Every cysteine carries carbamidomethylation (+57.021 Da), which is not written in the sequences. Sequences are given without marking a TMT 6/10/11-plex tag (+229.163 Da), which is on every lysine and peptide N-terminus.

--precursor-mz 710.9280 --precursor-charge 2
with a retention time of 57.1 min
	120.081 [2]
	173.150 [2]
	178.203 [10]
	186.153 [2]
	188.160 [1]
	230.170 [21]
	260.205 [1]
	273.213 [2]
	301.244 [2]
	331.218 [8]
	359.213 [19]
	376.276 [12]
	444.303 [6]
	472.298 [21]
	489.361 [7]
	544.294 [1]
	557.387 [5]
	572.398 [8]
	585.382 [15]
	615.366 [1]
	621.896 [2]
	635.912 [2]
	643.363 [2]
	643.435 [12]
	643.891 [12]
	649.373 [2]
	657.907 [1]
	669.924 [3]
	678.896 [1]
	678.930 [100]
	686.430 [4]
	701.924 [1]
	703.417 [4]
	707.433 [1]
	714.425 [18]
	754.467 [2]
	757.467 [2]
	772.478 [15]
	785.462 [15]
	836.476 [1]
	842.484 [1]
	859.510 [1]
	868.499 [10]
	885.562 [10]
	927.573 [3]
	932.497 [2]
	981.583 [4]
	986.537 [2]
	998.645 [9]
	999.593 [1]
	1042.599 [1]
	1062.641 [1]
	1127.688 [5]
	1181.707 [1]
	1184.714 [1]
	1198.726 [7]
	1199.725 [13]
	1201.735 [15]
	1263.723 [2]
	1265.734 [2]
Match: ELIEAM[Oxidation]LK
Confidence: 99%
Runners-up: -
Modifications: oxidation on M6
Neutral mass: 1419.841 Da
Annotated peaks: 678.930: precursor-64^2; 472.298: b2; 230.170: cleaved tag; 359.213: b1; 714.425: b4; 785.462: b5; 585.382: b3; 772.478: y5-64; 376.276: y1; 643.435: y4-64; 885.562: y6-64; 868.499: b6-64; 998.645: y7-64; 572.398: y3-64; 331.218: a1; 489.361: y2; 444.303: a2; 557.387: a3; 981.583: b7-64; 686.430: a4; 757.467: a5; 932.497: b6; 707.433: y4; 836.476: y5; 1062.641: y7; 701.924: precursor-18^2

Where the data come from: In terms of species, the sample is from Mus musculus. The sample: run type: fraction series; material: liver; genotype: Hlcs floxed; time: 24 h fasted; tmt mix: eGFP-injected control and iCre-injected Hlcs liver knockout; fraction: 4. The sample was digested using trypsin. Spectra were acquired by HCD fragmentation; the instrument was Orbitrap Fusion Lumos.